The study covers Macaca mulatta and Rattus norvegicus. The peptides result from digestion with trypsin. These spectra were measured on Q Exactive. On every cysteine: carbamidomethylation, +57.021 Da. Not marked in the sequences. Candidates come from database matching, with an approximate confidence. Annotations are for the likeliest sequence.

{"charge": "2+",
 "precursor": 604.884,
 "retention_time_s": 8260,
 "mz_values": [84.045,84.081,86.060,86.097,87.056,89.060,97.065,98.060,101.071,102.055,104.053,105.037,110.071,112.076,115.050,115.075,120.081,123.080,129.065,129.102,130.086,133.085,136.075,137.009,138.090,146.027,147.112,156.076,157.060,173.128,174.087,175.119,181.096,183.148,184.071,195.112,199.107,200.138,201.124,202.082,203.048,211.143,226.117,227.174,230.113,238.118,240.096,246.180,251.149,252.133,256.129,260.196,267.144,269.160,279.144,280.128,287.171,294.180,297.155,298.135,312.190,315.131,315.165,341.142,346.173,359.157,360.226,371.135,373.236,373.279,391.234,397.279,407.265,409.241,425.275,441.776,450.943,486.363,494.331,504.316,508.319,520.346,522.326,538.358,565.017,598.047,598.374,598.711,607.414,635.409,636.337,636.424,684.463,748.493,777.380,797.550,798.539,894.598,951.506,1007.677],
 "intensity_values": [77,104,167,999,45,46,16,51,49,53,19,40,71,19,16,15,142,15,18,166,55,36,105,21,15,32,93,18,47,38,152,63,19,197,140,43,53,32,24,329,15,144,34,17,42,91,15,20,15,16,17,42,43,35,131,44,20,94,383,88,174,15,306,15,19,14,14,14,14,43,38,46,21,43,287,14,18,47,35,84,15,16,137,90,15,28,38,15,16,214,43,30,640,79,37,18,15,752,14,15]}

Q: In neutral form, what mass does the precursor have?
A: The calculation (m/z − 1.00728) × 2 returns 1207.753 Da.

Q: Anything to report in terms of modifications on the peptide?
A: No.

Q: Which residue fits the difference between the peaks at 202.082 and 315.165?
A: The difference is 113.083, which corresponds to leucine or isoleucine (L/I), residue mass 113.084.

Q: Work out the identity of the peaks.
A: 84.081 -> immonium K-NH3, 86.097 -> immonium L/I, 87.056 -> a1, 129.102 -> y1-H2O, 130.086 -> y1-NH3, 147.112 -> y1, 173.128 -> int SI-CO, 174.087 -> a2, 181.096 -> int PT-H2O, 183.148 -> int IP-CO, 184.071 -> b2-H2O, 199.107 -> int PT, 201.124 -> int SI, 202.082 -> b2, 211.143 -> int IP, 227.174 -> int II, 260.196 -> y2, 287.171 -> a3, 294.180 -> int IPT-H2O, 297.155 -> b3-H2O, 298.135 -> b3-NH3, 312.190 -> int IPT, 315.165 -> b3, 373.279 -> y3, 409.241 -> int PIPT, 425.275 -> int IPTI, 486.363 -> y4, 522.326 -> int PIPTI, 538.358 -> int PTIII, 635.409 -> int PIPTII, 684.463 -> y6, 797.550 -> y7, 894.598 -> y8, 1007.677 -> y9

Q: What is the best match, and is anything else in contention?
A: NSIPIPTIIIK (99%)

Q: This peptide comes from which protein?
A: SH3 and multiple ankyrin repeat domains protein 1 (Shank1, Q9WV48, Rattus norvegicus), residues 1158 to 1168; number of other genes with the same peptide: 1.

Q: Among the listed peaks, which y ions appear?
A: y1, y2, y3, y4, y6, y7, y8 and y9.

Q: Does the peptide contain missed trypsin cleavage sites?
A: Count: 0.